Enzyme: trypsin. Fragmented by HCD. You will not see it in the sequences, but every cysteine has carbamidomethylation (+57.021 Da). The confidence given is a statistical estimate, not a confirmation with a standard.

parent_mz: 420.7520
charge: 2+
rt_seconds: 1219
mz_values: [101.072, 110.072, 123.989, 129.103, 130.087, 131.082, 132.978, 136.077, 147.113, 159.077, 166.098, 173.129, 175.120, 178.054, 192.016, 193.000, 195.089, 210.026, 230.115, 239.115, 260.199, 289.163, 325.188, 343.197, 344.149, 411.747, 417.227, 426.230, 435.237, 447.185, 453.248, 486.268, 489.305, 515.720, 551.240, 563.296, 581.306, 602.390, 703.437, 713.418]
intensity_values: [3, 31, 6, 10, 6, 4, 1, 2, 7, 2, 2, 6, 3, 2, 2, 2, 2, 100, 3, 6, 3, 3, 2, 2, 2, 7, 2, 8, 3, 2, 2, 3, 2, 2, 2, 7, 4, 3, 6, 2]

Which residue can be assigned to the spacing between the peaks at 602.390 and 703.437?
It works out to 101.047, which fits threonine (T) (residue mass 101.048).

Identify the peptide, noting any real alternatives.
HTLTQIK
Assignment confidence: firm, 99%

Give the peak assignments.
101.072 -> Q immonium; 110.072 -> H immonium; 129.103 -> y1-H2O; 130.087 -> y1-NH3; 147.113 -> y1; 239.115 -> b2; 260.199 -> y2; 325.188 -> LTQ-H2O internal; 343.197 -> LTQ internal; 411.747 -> precursor-H2O^2+; 435.237 -> b4-H2O; 453.248 -> b4; 489.305 -> y4; 563.296 -> b5-H2O; 581.306 -> b5; 602.390 -> y5; 703.437 -> y6

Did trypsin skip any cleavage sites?
It has none.

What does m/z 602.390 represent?
Assignment for m/z 602.390: y5, i.e. the last 5 residues (LTQIK), charge 1+.